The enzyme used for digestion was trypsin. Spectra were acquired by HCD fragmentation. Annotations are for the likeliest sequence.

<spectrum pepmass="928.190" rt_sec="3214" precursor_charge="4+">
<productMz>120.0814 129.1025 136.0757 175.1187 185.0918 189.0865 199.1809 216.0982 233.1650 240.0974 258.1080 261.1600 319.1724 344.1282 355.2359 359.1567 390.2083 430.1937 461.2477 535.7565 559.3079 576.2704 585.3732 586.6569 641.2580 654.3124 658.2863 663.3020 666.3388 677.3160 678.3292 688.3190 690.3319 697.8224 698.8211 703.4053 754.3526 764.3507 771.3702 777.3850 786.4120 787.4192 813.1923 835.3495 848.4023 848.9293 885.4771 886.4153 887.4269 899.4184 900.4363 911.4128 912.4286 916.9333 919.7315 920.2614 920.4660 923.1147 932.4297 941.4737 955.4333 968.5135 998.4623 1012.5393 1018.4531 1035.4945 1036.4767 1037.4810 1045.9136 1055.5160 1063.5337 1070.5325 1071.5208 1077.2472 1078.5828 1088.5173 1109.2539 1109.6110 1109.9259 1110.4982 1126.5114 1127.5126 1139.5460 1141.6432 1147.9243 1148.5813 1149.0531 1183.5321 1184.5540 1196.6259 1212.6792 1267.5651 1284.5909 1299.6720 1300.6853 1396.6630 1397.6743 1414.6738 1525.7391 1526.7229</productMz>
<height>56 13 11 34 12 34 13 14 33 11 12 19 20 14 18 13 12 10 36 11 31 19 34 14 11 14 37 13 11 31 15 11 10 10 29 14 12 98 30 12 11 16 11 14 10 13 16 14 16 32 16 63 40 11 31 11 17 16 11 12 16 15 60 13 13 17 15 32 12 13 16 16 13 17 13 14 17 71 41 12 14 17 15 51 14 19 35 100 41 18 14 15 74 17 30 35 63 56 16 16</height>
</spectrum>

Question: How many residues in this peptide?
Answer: It contains 36 residues.

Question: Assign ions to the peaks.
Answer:
  175.1187 y1 +R
  319.1724 y3 +GS
  390.2083 y4 +A
  461.2477 y5 +A
  576.2704 y6 +D
  677.3160 y7 +T
  764.3507 y8 +S
  911.4128 y9 +F
  998.4623 y10 +S
  1126.5114 y11 +Q
  1183.5321 y12 +G
  1284.5909 y13 +T
  1397.6743 y14 +L
  1525.7391 y15 +Q
  189.0865 b2 +ST
  955.4333 b9
  1414.6738 b14
  1036.4767 b20^2+
  1267.5651 y13-NH3
  690.3319 y14-H2O^2+
  754.3526 y15-H2O^2+
  1139.5460 y22-H2O^2+
  258.1080 b3-H2O
  359.1567 b4-H2O
  1037.4810 b10-NH3
  663.3020 b13-H2O^2+
  1396.6630 b14-H2O
  698.8211 b14-H2O^2+
  216.0982 int QS
  344.1282 int PMD
  355.2359 int LIQ
  430.1937 int DSNL
  658.2863 int PMDSNL
  120.0814 F immonium
  1127.5126 y11 M+1

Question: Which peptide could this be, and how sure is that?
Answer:
  STSTPNVHMVSTTAPMDSNLIQLTGQSFSTDAAGSR (prob. 0.99)

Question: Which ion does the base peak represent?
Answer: Peak m/z 1183.5321 -> y12: the last 12 residues (GQSFSTDAAGSR), charge 1+.

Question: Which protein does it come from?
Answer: Serine/threonine-protein kinase A-Raf (ARAF, P10398), residues 212 to 247.

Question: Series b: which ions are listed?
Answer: b2, b9, b14 and b20.

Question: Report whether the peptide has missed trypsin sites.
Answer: There are none.